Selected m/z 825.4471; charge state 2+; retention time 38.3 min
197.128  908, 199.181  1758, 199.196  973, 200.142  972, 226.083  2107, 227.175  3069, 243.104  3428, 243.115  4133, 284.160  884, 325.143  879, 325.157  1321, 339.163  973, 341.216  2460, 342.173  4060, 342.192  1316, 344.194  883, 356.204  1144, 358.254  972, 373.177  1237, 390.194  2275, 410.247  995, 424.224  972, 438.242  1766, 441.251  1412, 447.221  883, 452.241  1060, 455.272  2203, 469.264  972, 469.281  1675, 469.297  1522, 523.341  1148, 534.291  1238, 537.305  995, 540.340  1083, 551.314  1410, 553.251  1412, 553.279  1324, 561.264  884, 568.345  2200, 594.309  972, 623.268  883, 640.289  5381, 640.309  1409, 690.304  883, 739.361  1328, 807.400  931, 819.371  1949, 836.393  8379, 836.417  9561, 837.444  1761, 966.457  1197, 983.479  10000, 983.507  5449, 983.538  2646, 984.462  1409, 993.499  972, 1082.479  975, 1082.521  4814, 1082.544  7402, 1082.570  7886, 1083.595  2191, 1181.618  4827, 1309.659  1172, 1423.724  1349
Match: LLNQVVFPVSYNEK
How sure: very strong, 99%
Elemental formula: C77H120N18O22
Precursor mass error: -1.7 ppm
Bonds covered: 10 of 13
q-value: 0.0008
Observed mass: 1648.880 Da
Fragment ions:
197.128  908 internal PV, 199.181  1758 a2, 199.196  973 ?, 200.142  972 ?, 226.083  2107 ?, 227.175  3069 b2, 243.104  3428 ?, 243.115  4133 ?, 284.160  884 internal PVS, 325.143  879 ?, 325.157  1321 ?, 339.163  973 ?, 341.216  2460 b3, 342.173  4060 internal NQV, 342.192  1316 ?, 344.194  883 internal VFP, 356.204  1144 ?, 358.254  972 ?, 373.177  1237 y3-NH3, 390.194  2275 y3, 410.247  995 ?, 424.224  972 ?, 438.242  1766 ?, 441.251  1412 ?, 447.221  883 internal PVSY, 452.241  1060 ?, 455.272  2203 ?, 469.264  972 ?, 469.281  1675 b4, 469.297  1522 ?, 523.341  1148 ?, 534.291  1238 ?, 537.305  995 ?, 540.340  1083 ?, 551.314  1410 b5-NH3, 553.251  1412 y4, 553.279  1324 ?, 561.264  884 internal PVSYN, 568.345  2200 b5, 594.309  972 ?, 623.268  883 y5-NH3, 640.289  5381 y5, 640.309  1409 ?, 690.304  883 internal PVSYNE, 739.361  1328 y6, 807.400  931 ?, 819.371  1949 ?, 836.393  8379 ?, 836.417  9561 y7, 837.444  1761 ?, 966.457  1197 y8-NH3, 983.479  10000 y8, 983.507  5449 ?, 983.538  2646 ?, 984.462  1409 ?, 993.499  972 ?, 1082.479  975 ?, 1082.521  4814 ?, 1082.544  7402 y9, 1082.570  7886 ?, 1083.595  2191 ?, 1181.618  4827 y10, 1309.659  1172 y11, 1423.724  1349 y12

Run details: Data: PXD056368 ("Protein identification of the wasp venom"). Sample conditions: organism: Vespa mandarinia; material: venom sac (female wasp); extract: acetone-precipitated protein, SDS-PAGE in-gel tryptic digest. Enzyme used for proteolysis: trypsin. Analysis was carried out on TripleTOF 5600+.